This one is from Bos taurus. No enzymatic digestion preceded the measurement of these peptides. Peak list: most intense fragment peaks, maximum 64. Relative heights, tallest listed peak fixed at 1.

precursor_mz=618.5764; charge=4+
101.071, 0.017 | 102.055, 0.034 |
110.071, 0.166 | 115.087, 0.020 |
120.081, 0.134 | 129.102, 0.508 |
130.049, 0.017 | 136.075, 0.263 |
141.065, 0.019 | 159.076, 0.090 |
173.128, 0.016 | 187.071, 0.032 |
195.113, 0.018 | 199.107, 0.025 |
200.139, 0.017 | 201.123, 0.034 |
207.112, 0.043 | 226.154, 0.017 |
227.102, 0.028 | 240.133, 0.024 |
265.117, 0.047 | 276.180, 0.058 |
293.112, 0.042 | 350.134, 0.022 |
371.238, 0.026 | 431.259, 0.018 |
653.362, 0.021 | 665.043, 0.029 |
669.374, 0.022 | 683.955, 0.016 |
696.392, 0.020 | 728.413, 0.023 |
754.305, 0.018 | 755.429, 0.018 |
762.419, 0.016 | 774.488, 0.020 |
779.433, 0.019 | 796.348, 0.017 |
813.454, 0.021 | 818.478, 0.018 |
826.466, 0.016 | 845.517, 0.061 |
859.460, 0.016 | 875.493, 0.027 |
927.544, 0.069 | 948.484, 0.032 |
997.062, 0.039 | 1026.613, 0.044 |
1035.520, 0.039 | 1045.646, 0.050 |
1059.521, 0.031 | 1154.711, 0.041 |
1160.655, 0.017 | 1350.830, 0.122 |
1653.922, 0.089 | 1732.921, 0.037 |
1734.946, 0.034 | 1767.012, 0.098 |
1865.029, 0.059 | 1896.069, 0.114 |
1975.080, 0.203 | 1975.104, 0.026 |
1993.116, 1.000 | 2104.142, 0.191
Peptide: DAYEPEISRLHDSLATERKIK
Confidence in the match: 0.99
Modifications: none | Formula: C107H175N31O36 | Monoisotopic mass: 2470.2816 Da | Backbone bonds with an ion: 10 of 20 | From protein: Signal peptidase complex subunit 2 (SPCS2, E1BEI2) | Protein positions: 206-226 | Taxon: Bos taurus | Precursor neutral mass: 2470.276 Da | Stretches of unproven order: D1-A2, S8-H11, S13-L14, T16-K21
Matched peaks: 774.488 (y6), 845.517 (y7), 1045.646 (y9), 1160.655 (y10), 1653.922 (y14), 1767.012 (y15), 1896.069 (y16), 1993.116 (y17), 997.062 (y17 2+), 665.043 (y17 3+), 762.419 (y19 3+), 187.071 (b2), 350.134 (b3), 129.102 (y1-H2O), 818.478 (y14-H2O 2+), 875.493 (y15-NH3 2+), 1975.104 (y17-H2O), 2104.142 (y18-H2O), 159.076 (a2), 173.128 (int. IS-CO), 199.107 (int. EP-CO), 201.123 (int. IS), 227.102 (int. EP), 265.117 (int. YE-CO), 293.112 (int. YE), 102.055 (immonium E), 110.071 (immonium H), 136.075 (immonium Y)